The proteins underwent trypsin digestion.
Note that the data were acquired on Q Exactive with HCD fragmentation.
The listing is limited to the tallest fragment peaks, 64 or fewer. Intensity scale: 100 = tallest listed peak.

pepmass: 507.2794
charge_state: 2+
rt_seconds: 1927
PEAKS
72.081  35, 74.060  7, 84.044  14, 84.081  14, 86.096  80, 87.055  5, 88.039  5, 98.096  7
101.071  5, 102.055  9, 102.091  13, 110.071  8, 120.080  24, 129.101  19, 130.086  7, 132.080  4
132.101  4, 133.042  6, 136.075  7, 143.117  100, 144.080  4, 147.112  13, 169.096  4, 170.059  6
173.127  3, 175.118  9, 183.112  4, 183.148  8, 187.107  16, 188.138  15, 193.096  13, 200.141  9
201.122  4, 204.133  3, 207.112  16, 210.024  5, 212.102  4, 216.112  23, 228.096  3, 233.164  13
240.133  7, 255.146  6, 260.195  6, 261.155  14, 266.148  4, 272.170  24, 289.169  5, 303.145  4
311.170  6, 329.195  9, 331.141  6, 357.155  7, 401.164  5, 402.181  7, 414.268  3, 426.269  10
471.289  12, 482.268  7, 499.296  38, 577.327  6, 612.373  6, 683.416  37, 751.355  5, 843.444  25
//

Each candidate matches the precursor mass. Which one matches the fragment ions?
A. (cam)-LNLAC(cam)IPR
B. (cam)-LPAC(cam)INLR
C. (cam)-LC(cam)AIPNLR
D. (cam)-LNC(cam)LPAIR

C: (cam)-LC(cam)AIPNLR. b and y ions matched in the spectrum: 3 for A, 2 for B, 7 for C and 2 for D.

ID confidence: 85%
Ions assigned:
* 175.118 = y1+
* 499.296 = y4+
* 612.373 = y5+
* 683.416 = y6+
* 843.444 = y7+
* 331.141 = b2+
* 402.181 = b3+
* 482.268 = y4-NH3+
* 143.117 = a1+
* 303.145 = a2+
* 86.096 = L/I immonium
* 87.055 = N immonium
* 133.042 = C(cam) immonium